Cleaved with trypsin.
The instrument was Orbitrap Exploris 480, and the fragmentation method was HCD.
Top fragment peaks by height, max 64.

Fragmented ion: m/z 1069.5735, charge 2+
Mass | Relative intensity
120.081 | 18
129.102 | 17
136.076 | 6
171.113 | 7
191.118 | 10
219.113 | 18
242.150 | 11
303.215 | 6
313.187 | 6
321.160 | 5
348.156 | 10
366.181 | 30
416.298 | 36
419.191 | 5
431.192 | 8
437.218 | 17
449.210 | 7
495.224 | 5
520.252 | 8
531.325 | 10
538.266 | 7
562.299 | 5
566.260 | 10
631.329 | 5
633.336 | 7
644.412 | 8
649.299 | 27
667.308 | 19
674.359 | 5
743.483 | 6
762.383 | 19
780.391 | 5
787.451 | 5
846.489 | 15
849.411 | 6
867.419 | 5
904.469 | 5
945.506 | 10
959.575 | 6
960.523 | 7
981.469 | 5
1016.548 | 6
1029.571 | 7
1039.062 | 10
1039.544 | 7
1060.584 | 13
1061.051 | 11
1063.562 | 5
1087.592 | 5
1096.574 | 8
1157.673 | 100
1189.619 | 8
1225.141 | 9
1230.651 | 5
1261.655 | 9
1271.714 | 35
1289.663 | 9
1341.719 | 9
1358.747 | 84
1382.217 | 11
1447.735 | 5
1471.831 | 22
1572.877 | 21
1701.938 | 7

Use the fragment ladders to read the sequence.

The uncharged mass of the precursor at m/z 1069.5735 (2+) is 2137.132 Da.

y series from the C-terminal end, starting value H2O + H+ (19.018):
y2 303.215: +284.197 = a gap that fits K + R (order open)
y3 416.298: +113.083 = L/I
y4 531.325: +115.027 = D
y5 644.412: +113.087 = L/I
y6 743.483: +99.071 = V
y7 846.489: +103.006 = C
y8 959.575: +113.086 = L/I
y10 1157.673: +198.098 = a gap that fits P + T (order open)
y11 1271.714: +114.041 = N
y12 1358.747: +87.033 = S
y13 1471.831: +113.084 = L/I
y14 1572.877: +101.046 = T
Subtract the last y ion from the whole peptide (MH+): 565.26 = a gap that this step does not resolve

The b ladder begins at 1.007 (a proton) and is read from the N-terminus:
b2 219.113: +218.106 = a gap that fits A + F (order open)
b3 366.181: +147.068 = F
b4 437.218: +71.037 = A
b5 566.260: +129.042 = E
b6 667.308: +101.048 = T
b7 780.391: +113.083 = L/I
b8 867.419: +87.028 = S
b9 981.469: +114.050 = N

What the steps support is <gap 218.106>FAETLSN<gap 198.098>LCVLDL<gap 284.197>; they leave the rest open. Read L as L or I.

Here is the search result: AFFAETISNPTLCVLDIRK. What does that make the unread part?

- AF: calculated 218.106, observed 218.106
- PT: calculated 198.100, observed 198.098
- RK: calculated 284.196, observed 284.197
The whole peptide comes to 2137.124 Da, against 2137.132 measured.

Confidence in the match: near certain
Fragment matches:
303.215  y_2
416.298  y_3
531.325  y_4
644.412  y_5
743.483  y_6
846.489  y_7
959.575  y_8
1157.673  y_10
1271.714  y_11
1358.747  y_12
1471.831  y_13
1572.877  y_14
960.523  y_17^2+
219.113  b_2
366.181  b_3
437.218  b_4
566.260  b_5
667.308  b_6
780.391  b_7
867.419  b_8
981.469  b_9
129.102  y_1-H2O
1341.719  y_12-NH3
649.299  b_6-H2O
762.383  b_7-H2O
849.411  b_8-H2O
191.118  a_2
538.266  a_5
1061.051  precursor-NH3^2+
348.156  int. FAE
495.224  int. FFAE
120.081  F immonium